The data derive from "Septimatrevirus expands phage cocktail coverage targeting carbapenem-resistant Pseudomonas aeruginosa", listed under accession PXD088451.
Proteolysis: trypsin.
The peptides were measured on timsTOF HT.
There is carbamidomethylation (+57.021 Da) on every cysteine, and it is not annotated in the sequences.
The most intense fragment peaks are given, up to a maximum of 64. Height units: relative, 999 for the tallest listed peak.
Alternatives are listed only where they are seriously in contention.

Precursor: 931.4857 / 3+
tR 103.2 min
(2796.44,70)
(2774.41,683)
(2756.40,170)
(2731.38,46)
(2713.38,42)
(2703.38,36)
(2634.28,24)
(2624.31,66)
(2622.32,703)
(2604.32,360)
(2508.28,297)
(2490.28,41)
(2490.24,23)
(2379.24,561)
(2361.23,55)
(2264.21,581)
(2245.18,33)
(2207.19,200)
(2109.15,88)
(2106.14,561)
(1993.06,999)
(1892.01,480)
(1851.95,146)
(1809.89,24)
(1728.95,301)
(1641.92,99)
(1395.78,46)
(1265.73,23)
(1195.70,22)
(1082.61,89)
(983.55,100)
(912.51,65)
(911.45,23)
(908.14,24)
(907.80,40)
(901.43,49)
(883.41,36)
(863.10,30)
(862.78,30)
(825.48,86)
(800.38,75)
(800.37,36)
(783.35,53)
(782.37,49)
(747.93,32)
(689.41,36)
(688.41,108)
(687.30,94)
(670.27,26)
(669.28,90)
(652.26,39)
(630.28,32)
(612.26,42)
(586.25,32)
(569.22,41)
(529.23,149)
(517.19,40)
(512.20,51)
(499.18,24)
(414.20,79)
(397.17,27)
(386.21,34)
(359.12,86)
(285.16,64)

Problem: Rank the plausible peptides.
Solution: AVNEDGTLTYSFVEALVASHPGFIVR
Reliability: 0.99

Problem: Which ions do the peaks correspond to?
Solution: 285.16 = b_3; 359.12 = NED internal; 386.21 = a_4; 397.17 = b_4-NH3; 414.20 = b_4; 512.20 = b_5-NH3; 529.23 = b_5; 569.22 = b_6-NH3; 586.25 = b_6; 669.28 = b_7-H2O; 670.27 = b_7-NH3; 687.30 = b_7; 688.41 = y_6; 747.93 = y_14++; 782.37 = b_8-H2O; 783.35 = b_8-NH3; 800.38 = b_8; 825.48 = y_7; 883.41 = b_9-H2O; 901.43 = b_9; 907.80 = y_25+++; 912.51 = y_8; 983.55 = y_9; 1082.61 = y_10; 1195.70 = y_11; 1395.78 = y_13; 1641.92 = y_15; 1728.95 = y_16; 1809.89 = b_17; 1892.01 = y_17; 1993.06 = y_18; 2106.14 = y_19; 2207.19 = y_20; 2264.21 = y_21; 2361.23 = y_22-H2O; 2379.24 = y_22; 2490.28 = y_23-H2O; 2508.28 = y_23; 2604.32 = y_24-H2O; 2622.32 = y_24; 2703.38 = y_25-H2O